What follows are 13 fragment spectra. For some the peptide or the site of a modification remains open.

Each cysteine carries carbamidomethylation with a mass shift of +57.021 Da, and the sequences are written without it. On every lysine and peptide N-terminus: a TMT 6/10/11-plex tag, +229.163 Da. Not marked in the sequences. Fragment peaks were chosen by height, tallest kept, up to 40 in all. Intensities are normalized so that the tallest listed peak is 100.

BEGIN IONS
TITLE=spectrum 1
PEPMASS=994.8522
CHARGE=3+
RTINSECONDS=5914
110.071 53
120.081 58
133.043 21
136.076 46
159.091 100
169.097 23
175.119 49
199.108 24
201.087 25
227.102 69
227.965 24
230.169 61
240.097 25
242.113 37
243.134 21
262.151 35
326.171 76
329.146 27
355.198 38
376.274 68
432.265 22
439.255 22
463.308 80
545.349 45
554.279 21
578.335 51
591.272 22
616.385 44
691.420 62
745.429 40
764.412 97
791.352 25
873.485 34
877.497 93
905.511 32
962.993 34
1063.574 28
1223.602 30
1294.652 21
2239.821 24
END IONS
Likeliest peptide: YVGTNLWCAPEVIDEVDVIDSK via the M+2 peak, high, 90%
Chemical formula: C128[13C]8H212N28[15N]2O42S
Matched intensity: 60%
Cleavages seen: 10 of 21
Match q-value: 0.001
Ion assignments:
  133.043 imm(C(cam))
  136.076 imm(Y)
  159.091 imm(W)
  169.097 int AP
  199.108 int PE-CO
  227.102 int PE
  230.169 whole tag
  326.171 int PEV
  376.274 y1
  439.255 int PEVI
  463.308 y2
  554.279 int PEVID
  578.335 y3
  691.420 y4
  764.412 b5
  877.497 b6
  905.511 y6
  1063.574 b7
  1223.602 b8
  1294.652 b9

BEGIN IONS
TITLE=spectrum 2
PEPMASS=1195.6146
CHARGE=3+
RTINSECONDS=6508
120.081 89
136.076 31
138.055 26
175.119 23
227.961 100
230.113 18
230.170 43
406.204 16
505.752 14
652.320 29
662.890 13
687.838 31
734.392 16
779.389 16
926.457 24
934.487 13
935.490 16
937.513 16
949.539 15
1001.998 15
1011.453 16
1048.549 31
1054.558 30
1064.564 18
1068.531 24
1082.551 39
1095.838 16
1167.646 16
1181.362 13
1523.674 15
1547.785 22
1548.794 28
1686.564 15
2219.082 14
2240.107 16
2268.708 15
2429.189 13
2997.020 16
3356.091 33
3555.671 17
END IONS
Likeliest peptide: QYNSGFTQFAVSSLLYPLQVVSTCSAVSGSR via the M+2 peak, low, 55%
Ion assignments:
  120.081 imm(F)
  136.076 imm(Y)
  175.119 y1
  230.170 whole tag
  406.204 y4
  779.389 b5
  926.457 b6
  1011.453 y10
  1547.785 y15
  1548.794 y15 iso1

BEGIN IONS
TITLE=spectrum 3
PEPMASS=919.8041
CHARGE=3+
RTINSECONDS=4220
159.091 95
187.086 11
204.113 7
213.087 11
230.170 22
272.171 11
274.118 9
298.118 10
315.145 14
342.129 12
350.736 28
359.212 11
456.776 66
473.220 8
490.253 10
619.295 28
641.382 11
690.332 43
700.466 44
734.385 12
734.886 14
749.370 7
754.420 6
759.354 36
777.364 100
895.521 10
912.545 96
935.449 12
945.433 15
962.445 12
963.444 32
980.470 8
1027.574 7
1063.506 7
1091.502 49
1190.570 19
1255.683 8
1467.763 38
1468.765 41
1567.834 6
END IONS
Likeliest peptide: EMEASWQVVPDEVDPDAKPR via the M+1 peak, very high, 99%
Chemical formula: C115[13C]8H192N28[15N]2O39S
Matched intensity: 93%
Cleavages seen: 14 of 19
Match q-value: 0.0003
Ion assignments:
  159.091 imm(W)
  213.087 int PD
  230.170 whole tag
  272.171 y2
  274.118 int SW
  315.145 int WQ
  342.129 int PDE
  350.736 y4(2+)
  359.212 b1
  456.776 y6(2+)
  490.253 b2
  619.295 b3
  641.382 int PDAK
  690.332 b4
  700.466 y4
  734.385 y11(2+)
  734.886 y11(2+) iso1
  749.370 a5
  759.354 b5-H2O
  777.364 b5
  895.521 y6-NH3
  912.545 y6
  935.449 a6
  945.433 b6-H2O
  963.444 b6
  1027.574 y7
  1063.506 a7
  1091.502 b7
  1190.570 b8
  1255.683 y9
  1467.763 y11
  1468.765 y11 iso1

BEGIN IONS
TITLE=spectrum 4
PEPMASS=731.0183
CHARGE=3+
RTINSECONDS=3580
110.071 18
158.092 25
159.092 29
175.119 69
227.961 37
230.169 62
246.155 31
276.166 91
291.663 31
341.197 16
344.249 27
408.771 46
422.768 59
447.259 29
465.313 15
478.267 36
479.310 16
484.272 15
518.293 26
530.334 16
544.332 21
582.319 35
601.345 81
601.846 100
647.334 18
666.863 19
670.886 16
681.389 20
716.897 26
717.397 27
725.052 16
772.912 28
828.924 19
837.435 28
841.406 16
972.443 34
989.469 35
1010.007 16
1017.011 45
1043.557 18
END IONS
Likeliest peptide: TNHVWVWCGQSSTGDAR via the M+1 peak, very low, 35%
Ion assignments:
  110.071 imm(H)
  158.092 y1-NH3
  159.092 imm(W)
  175.119 y1
  230.169 whole tag
  246.155 y2
  291.663 b3(2+)
  341.197 b4(2+)
  582.319 b3
  681.389 b4

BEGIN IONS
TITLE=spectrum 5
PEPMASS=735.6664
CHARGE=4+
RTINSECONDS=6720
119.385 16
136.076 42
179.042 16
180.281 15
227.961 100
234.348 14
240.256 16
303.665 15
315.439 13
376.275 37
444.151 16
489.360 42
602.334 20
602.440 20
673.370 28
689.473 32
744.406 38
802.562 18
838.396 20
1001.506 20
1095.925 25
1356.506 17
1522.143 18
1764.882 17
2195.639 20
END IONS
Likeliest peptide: AVSDAAAGEYSSAIETLVTAISLIK via the M+1 peak, high, 90%
Chemical formula: C125[13C]8H222N28[15N]2O43
Matched intensity: 47%
Cleavages seen: 9 of 24
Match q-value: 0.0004
Ion assignments:
  136.076 imm(Y)
  376.275 y1
  489.360 y2
  602.334 b4
  602.440 y3
  673.370 b5
  689.473 y4
  744.406 b6
  802.562 y5
  1001.506 b9

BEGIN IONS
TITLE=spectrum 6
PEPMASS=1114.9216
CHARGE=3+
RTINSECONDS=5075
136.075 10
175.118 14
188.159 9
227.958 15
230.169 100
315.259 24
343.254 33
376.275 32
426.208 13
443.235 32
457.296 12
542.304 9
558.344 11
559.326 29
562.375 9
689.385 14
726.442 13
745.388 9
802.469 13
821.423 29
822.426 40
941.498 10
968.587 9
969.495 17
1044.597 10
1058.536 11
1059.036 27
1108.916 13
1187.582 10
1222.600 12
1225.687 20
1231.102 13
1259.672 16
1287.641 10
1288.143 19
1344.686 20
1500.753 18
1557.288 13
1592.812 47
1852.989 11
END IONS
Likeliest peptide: LNTMLLECERPALETDQESLIIVPNGR via the M+2 peak, high, 90%
Chemical formula: C140[13C]4H243N38[15N]O47S2
Matched intensity: 48%
Cleavages seen: 12 of 26
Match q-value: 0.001
Ion assignments:
  175.118 y1
  230.169 whole tag
  315.259 a1
  343.254 b1
  426.208 y4-NH3
  443.235 y4
  457.296 b2
  542.304 y5
  558.344 b3
  689.385 b4
  745.388 b10(2+)
  802.469 b5
  941.498 b14-H2O(2+)
  968.587 y9
  1044.597 b7
  1058.536 b16(2+)
  1059.036 b16(2+) iso1
  1225.687 y11

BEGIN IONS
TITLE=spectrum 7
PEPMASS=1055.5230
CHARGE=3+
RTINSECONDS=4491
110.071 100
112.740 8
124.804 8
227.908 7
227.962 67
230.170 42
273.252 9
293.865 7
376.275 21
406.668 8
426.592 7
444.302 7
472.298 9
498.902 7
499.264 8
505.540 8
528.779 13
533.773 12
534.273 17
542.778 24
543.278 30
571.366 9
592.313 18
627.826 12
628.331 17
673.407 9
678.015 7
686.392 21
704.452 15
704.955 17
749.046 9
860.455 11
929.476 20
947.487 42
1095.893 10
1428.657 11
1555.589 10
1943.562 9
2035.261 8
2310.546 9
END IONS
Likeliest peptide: EIVDSSSHVAFYTFNSSQNEWEK via the M+2 peak, high, 90%
Chemical formula: C136[13C]8H210N32[15N]2O46
Matched intensity: 61%
Cleavages seen: 9 of 22
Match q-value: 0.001
Ion assignments:
  110.071 imm(H)
  230.170 whole tag
  376.275 y1
  444.302 a2
  472.298 b2
  533.773 b8-H2O(2+)
  534.273 b8-H2O(2+) iso1
  542.778 b8(2+)
  543.278 b8(2+) iso1
  571.366 b3
  592.313 b9(2+)
  627.826 b10(2+)
  628.331 b10(2+) iso1
  686.392 b4
  860.455 b6
  929.476 b7-H2O
  947.487 b7

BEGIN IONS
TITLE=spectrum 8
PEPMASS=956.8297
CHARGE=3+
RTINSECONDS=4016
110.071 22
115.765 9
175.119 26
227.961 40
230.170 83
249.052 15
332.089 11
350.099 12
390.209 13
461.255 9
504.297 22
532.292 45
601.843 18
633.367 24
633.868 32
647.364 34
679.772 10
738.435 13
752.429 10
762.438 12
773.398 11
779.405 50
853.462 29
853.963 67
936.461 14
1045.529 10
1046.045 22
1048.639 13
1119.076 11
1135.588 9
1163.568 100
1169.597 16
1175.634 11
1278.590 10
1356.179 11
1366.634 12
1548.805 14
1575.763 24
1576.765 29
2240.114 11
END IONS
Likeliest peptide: SSGAPGSYKPISDPTADFLESQR, very high, 99%
Chemical formula: C120[13C]8H200N30[15N]2O42
Matched intensity: 57%
Cleavages seen: 12 of 22
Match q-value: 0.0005
Ion assignments:
  175.119 y1
  230.170 whole tag
  390.209 y3
  461.255 b3
  504.297 a4
  532.292 b4
  647.364 b9(2+)
  752.429 b11(2+)
  762.438 int PGSYK
  773.398 b7
  779.405 y6
  853.462 b13(2+)
  936.461 b8
  1119.076 b18(2+)
  1163.568 y10
  1278.590 y11
  1575.763 y14
  1576.765 y14 iso1

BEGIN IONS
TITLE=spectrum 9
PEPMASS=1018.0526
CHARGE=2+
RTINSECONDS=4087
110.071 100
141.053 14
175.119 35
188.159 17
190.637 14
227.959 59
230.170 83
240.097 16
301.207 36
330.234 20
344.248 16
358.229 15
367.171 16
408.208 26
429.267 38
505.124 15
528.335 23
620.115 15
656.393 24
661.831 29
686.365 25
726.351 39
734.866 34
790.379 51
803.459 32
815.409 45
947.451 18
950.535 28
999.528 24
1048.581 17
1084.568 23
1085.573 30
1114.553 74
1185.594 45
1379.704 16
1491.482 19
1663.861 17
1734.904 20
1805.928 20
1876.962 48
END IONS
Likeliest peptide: AAGVQFFPVQQQTEVR via the M+1 peak, moderate, 70%; AAGVQFFPVQQ(deam)QTEVR, very low, 5%; AAGVQFFPVQQQ(deam)TEVR, very low, 5%; AAGVQFFPVQ(deam)QQTEVR, very low, 5%
The 1 Da shift has two readings: isotope or deamidation.
Ion assignments, taking the likeliest candidate:
  175.119 y1
  230.170 whole tag
  301.207 b1
  344.248 a2
  429.267 b3
  528.335 b4
  656.393 b5
  803.459 b6
  950.535 b7
  1084.568 y9
  1085.573 y9 iso1

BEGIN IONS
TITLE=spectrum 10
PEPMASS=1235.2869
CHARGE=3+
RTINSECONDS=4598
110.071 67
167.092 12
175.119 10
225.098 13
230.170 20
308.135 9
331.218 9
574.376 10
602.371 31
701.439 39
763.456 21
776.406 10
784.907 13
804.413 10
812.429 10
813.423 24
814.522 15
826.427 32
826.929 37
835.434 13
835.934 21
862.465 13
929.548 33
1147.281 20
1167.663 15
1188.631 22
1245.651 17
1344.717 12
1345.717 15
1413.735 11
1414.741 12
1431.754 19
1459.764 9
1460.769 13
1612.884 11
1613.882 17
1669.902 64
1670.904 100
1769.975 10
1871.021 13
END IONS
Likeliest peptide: TPLAPFEFVAESEVEPVSESHMEDLPVEK via the M+3 peak, low, 45%; MEDLHDDVEDLLAKTAMETSGQEVRQQR via the M+1 peak, very low, 15%
The fragments do not clearly separate these candidates.
Ion assignments, taking the likeliest candidate:
  110.071 imm(H)
  230.170 whole tag
  331.218 b1
  701.439 y4
  814.522 y5
  929.548 y6
  1413.735 y10
  1414.741 y10 iso1

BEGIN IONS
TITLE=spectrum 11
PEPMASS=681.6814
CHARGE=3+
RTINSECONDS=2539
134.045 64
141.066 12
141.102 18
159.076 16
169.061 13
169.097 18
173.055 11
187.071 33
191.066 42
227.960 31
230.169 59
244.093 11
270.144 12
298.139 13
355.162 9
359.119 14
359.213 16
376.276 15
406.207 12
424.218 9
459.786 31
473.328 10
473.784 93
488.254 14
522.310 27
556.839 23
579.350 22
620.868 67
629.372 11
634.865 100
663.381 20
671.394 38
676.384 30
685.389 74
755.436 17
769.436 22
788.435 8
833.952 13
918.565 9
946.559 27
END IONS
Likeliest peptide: EETKPPQTPAEGEGD, very high, 99%
Chemical formula: C81[13C]8H141N19[15N]2O33
Matched intensity: 71%
Cleavages seen: 10 of 14
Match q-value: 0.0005
Ion assignments:
  134.045 y1
  141.102 int PA-CO
  159.076 int EG-CO
  169.061 int EG-H2O
  169.097 int PA
  173.055 y2-H2O
  187.071 int EG
  191.066 y2
  230.169 whole tag
  244.093 int GEG
  270.144 int TPA
  298.139 int PAE
  355.162 int PAEG
  359.119 y4-H2O
  359.213 b1
  424.218 int PPQT
  473.784 b4(2+)
  488.254 b2
  522.310 b5(2+)
  634.865 b7(2+)
  676.384 b8-H2O(2+)
  685.389 b8(2+)
  769.436 b10(2+)
  833.952 b11(2+)
  918.565 a4
  946.559 b4

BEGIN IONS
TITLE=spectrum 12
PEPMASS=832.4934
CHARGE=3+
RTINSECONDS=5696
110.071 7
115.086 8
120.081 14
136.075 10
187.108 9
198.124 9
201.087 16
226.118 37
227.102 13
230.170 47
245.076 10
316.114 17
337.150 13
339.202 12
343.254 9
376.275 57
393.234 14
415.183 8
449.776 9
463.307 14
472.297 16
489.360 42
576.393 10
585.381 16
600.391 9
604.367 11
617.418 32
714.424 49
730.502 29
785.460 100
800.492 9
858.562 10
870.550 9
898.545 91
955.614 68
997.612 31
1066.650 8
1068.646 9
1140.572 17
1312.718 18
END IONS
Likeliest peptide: LEIEALVAEDVQPQLQLK via the M+1 peak, very high, 99%
Chemical formula: C107[13C]8H194N24[15N]2O34
Matched intensity: 83%
Cleavages seen: 15 of 17
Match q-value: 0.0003
Ion assignments:
  198.124 int QP-CO
  201.087 int EA
  226.118 int QP
  230.170 whole tag
  245.076 int ED
  316.114 int AED
  339.202 int PQL
  343.254 b1
  376.275 y1
  415.183 int VAED
  472.297 b2
  489.360 y2
  585.381 b3
  600.391 y3-NH3
  617.418 y3
  714.424 b4
  730.502 y4
  785.460 b5
  858.562 y5
  870.550 a6
  898.545 b6
  955.614 y6
  997.612 b7
  1066.650 y7-NH3
  1068.646 b8
  1312.718 b10

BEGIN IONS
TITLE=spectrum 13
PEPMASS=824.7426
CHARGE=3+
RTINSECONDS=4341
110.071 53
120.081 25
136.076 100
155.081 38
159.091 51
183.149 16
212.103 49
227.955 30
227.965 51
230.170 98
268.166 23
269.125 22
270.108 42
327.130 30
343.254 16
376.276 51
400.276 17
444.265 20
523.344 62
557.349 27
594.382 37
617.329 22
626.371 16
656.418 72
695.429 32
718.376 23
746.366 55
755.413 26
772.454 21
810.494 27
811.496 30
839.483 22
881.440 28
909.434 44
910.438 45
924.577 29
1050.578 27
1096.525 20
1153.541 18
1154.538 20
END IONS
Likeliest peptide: LCNEYWGPGDPNGSTAFK via the M+1 peak, very high, 99%
Chemical formula: C105[13C]8H165N25[15N]2O33S
Matched intensity: 61%
Cleavages seen: 10 of 17
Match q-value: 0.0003
Ion assignments:
  120.081 imm(F)
  136.076 imm(Y)
  159.091 imm(W)
  212.103 int GPG
  230.170 whole tag
  269.125 int PNG
  270.108 int PGD
  327.130 int DPN
  343.254 b1
  376.276 y1
  523.344 y2
  594.382 y3
  617.329 b3
  695.429 y4
  718.376 a4
  746.366 b4
  839.483 y6
  881.440 a5
  909.434 b5
  910.438 b5 iso1
  1050.578 y8

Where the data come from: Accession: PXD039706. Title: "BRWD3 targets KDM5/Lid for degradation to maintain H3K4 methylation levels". Taxonomy: Drosophila melanogaster. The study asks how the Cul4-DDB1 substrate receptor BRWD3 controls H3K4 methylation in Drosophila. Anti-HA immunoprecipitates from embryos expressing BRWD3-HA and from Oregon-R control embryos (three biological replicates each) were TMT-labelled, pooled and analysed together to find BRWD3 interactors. 18-24 h embryos lysed in NP40 buffer; anti-HA magnetic bead IP; methanol/chloroform precipitation, trypsin digestion, TMT10plex labelling, pooled; MudPIT (C18/SCX) nanoLC-MS/MS with data-dependent HCD on Orbitrap. Protease: trypsin. Peptides were fragmented with HCD and the spectra were recorded on Orbitrap Fusion.